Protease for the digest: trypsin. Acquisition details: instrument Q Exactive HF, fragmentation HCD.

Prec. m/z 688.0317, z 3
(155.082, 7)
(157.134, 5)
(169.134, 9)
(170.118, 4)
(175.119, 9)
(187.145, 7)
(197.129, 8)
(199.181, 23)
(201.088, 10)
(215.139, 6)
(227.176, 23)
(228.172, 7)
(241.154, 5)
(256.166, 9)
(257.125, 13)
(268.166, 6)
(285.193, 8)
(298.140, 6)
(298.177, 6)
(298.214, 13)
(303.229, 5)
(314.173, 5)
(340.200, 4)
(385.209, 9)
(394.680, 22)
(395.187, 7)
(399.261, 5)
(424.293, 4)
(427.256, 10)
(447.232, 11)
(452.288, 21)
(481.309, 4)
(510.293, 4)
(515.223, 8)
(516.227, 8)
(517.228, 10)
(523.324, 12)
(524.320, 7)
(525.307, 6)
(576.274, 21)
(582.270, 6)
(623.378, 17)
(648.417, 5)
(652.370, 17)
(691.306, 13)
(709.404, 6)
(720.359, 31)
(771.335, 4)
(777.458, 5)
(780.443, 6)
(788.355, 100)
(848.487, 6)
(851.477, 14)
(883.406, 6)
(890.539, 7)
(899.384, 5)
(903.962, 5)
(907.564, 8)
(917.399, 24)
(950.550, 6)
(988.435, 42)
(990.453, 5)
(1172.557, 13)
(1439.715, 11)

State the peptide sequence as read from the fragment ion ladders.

The neutral mass is 2061.073 Da for the 3+ precursor at m/z 688.0317.

Start at 19.018 (water plus a proton) and follow the y series from the C-terminus:
y1 175.119: +156.101 = R
y(n) 447.232: +272.113 = a gap, not read here
y(n) 576.274: +129.042 = E
y(n) 691.306: +115.032 = D
y(n) 788.355: +97.049 = P
y(n) 917.399: +129.044 = E
y(n) 988.435: +71.036 = A
y(n) 1172.557: +184.122 = possibly A + L/I
y(n) 1439.715: +267.158 = a gap, not read here
From the last y ion to the whole peptide (MH+): 622.37 = a gap, not read here

b series (read from the N-terminus; start 1.007, a proton):
b2 227.176: +226.169 = possibly L/I + L/I
b3 298.214: +71.038 = A
b4 427.256: +129.042 = E
b6 623.378: +196.122 = possibly P + V
b8 777.458: +154.080 = possibly G + P
b9 890.539: +113.081 = L/I

Sequence with mass gaps: <gap 226.169>AE<gap 196.122><gap 154.080>L<gap 184.122>AEPDE<gap 272.113>R. Leu and Ile weigh the same, so both are written L.

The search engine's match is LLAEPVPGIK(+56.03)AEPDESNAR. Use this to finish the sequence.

LL accounts for the 226.169 gap (calc. 226.168).
PV accounts for the 196.122 gap (calc. 196.121).
PG accounts for the 154.080 gap (calc. 154.074).
K(+56.03) accounts for the 184.122 gap (calc. 184.121).
SNA accounts for the 272.113 gap (calc. 272.112).
Its calculated mass is 2061.074 Da, and the precursor gives 2061.073.

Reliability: good, 90%
Explained peaks:
y(7)+	788.355
y(9)+	988.435
y(13)++	720.359
y(8)+	917.399
a(2)+	199.181
b(2)+	227.176
y(7)++	394.680
y(5)+	576.274
internal PGIK(+56.03)	452.288
internal PGIK(+56.03)AE	652.370
b(6)+	623.378
y(6)+	691.306
b(3)+	298.214
y(10)+	1172.557
internal PGIK(+56.03)A	523.324
y(13)+	1439.715
y(4)+	447.232
b(4)+	427.256
internal AE	201.088
internal K(+56.03)AE	385.209
internal K(+56.03)A	256.166
internal PV-CO	169.134
y(1)+	175.119
internal PV	197.129
internal PG	155.082
internal K(+56.03)A-CO	228.172
b(9)+	890.539
internal AEP	298.140
internal PGI	268.166
y(8)-H2O+	899.384
b(8)+	777.458
a(4)+	399.261
internal LAE	314.173
y(7)-NH3+	771.335